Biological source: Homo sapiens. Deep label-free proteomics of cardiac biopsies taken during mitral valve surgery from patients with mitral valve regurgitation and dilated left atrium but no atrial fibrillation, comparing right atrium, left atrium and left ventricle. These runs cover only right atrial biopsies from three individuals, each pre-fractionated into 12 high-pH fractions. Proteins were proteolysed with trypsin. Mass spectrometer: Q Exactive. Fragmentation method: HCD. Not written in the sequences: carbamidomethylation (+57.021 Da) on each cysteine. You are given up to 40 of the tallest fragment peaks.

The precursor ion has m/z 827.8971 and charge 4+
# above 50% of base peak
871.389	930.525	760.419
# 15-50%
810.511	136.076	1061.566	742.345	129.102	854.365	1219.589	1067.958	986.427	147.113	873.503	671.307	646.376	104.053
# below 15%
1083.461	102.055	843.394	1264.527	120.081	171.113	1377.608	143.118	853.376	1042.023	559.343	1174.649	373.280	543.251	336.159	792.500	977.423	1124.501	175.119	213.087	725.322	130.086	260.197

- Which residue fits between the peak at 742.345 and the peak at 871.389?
  For a gap of 129.044, the match is glutamate (E), with residue mass 129.043.

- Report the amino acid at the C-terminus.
  That is lysine (K).

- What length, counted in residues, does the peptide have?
  Residues: 30.

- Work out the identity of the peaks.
  102.055 is E immonium; 104.053 is M immonium; 129.102 is y1-H2O; 130.086 is y1-NH3; 136.076 is Y immonium; 143.118 is int(GL-CO); 147.113 is y1; 171.113 is int(GL); 213.087 is int(PD); 260.197 is y2; 336.159 is b5++; 373.280 is y3; 543.251 is b4; 559.343 is y5; 646.376 is y6; 671.307 is b5; 725.322 is b6-NH3; 742.345 is b6; 760.419 is y7; 843.394 is a7; 853.376 is b7-H2O; 854.365 is b7-NH3; 871.389 is b7; 873.503 is y8; 930.525 is y9; 977.423 is b18-H2O++; 986.427 is b18++; 1061.566 is y10; 1067.958 is b19++; 1083.461 is b9; 1124.501 is b20++; 1174.649 is y11; 1219.589 is y23++

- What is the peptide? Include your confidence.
  QREEQAEPDGTEEADKSAYLMGLNSADLLK
Estimated confidence: near certain
Alternative assignments: n/a

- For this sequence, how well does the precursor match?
  The calculated m/z is 827.8951, so the error is +2.4 ppm.

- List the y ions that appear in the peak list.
  y1, y2, y3, y5, y6, y7, y8, y9, y10, y11 and y23.

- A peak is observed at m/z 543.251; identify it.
  m/z 543.251 = b4; the first 4 residues (QREE), charge 1+.